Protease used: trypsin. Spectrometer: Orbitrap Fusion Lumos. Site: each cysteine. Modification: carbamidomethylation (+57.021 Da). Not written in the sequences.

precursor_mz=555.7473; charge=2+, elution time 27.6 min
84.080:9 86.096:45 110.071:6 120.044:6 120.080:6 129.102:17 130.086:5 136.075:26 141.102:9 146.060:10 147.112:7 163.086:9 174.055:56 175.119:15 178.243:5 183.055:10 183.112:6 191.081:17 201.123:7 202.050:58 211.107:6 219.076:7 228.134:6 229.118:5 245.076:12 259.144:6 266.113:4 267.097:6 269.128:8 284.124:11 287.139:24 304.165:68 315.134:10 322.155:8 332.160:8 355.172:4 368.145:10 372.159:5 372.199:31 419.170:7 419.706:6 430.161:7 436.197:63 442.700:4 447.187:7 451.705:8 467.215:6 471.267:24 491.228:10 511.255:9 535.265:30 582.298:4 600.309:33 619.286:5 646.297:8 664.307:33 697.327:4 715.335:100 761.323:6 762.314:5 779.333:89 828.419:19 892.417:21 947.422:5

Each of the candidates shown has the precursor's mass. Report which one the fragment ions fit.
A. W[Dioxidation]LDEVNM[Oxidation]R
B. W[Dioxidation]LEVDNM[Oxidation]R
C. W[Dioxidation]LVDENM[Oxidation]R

A

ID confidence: 90%
Ion assignments: {"86.10": "L/I immonium", "175.12": "y1", "191.08": "a1", "304.17": "a2", "322.16": "y2", "332.16": "b2", "372.20": "y3-64", "419.17": "y3-17", "436.20": "y3", "447.19": "b3", "471.27": "y4-64", "535.27": "y4", "600.31": "y5-64", "646.30": "y5-18", "664.31": "y5", "715.34": "y6-64", "761.32": "y6-18", "762.31": "y6-17", "779.33": "y6", "828.42": "y7-64", "892.42": "y7"}